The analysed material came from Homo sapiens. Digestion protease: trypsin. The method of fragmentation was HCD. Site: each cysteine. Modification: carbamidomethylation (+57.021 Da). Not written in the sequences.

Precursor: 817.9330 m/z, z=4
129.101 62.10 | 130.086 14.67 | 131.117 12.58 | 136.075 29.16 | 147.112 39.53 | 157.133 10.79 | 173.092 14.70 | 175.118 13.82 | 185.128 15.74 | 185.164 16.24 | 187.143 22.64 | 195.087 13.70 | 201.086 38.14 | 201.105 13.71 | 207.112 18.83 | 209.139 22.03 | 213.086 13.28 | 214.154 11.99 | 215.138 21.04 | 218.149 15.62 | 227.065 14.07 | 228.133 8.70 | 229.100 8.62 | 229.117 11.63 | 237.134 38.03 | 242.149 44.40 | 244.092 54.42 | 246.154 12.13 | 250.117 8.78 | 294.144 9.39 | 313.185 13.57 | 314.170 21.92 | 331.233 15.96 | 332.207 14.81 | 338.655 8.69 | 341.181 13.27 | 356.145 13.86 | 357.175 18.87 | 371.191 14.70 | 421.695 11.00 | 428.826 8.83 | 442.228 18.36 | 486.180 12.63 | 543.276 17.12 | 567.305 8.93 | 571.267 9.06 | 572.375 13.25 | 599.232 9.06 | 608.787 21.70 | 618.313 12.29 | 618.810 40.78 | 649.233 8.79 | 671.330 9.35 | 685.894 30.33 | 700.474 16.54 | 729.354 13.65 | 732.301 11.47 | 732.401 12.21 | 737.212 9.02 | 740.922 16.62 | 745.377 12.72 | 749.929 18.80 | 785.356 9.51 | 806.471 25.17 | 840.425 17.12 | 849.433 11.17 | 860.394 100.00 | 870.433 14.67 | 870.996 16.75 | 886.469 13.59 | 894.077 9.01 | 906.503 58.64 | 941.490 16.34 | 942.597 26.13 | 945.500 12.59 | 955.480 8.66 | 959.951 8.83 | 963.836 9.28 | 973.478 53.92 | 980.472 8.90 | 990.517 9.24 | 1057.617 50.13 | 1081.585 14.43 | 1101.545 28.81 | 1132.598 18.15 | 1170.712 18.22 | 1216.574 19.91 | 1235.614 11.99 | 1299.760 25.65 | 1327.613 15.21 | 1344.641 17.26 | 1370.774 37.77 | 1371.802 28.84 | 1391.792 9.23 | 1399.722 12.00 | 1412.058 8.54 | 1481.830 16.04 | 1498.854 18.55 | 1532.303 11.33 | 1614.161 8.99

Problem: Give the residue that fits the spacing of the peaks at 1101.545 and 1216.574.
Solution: Gap of 115.029 observed, consistent with residue mass 115.027 for aspartate (D).

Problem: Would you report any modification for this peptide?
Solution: Yes. Present: deamidation on Q19.

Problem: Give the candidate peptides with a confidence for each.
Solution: {"KLDGETTDLQDQIAELQAQ[+0.9840]IDELKLQLAK": "99%"}

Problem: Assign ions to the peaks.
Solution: 129.101 y(1)-H2O+ | 130.086 y(1)-NH3+ | 147.112 y(1)+ | 157.133 IA-CO internal | 173.092 AE-CO internal | 185.128 IA internal | 201.086 AE internal | 214.154 LQ-CO internal | 218.149 y(2)+ | 229.117 LD internal | 242.149 LQ internal | 244.092 QD internal | 313.185 QIA internal | 314.170 IAE internal | 331.233 y(3)+ | 357.175 DLQ internal | 371.191 ELQ internal | 421.695 b(8)-H2O++ | 442.228 QIAE internal | 543.276 b(5)+ | 572.375 y(5)+ | 608.787 b(11)++ | 685.894 y(12)++ | 700.474 y(6)+ | 729.354 b(13)++ | 740.922 y(13)-H2O++ | 745.377 b(7)+ | 749.929 y(13)++ | 806.471 y(14)++ | 860.394 b(8)+ | 870.996 y(15)++ | 906.503 y(16)++ | 942.597 y(8)+ | 955.480 b(9)-H2O+ | 973.478 b(9)+ | 1057.617 y(9)+ | 1101.545 b(10)+ | 1170.712 y(10)+ | 1216.574 b(11)+ | 1299.760 y(11)+ | 1327.613 b(12)-NH3+ | 1344.641 b(12)+ | 1370.774 y(12)+ | 1481.830 y(13)-NH3+ | 1498.854 y(13)+

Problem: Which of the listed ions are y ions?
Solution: y1, y2, y3, y5, y6, y8, y9, y10, y11, y12, y13, y14, y15 and y16.

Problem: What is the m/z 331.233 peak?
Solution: The peak at m/z 331.233 belongs to y(3)+, i.e. the last 3 residues (LAK), charge 1+.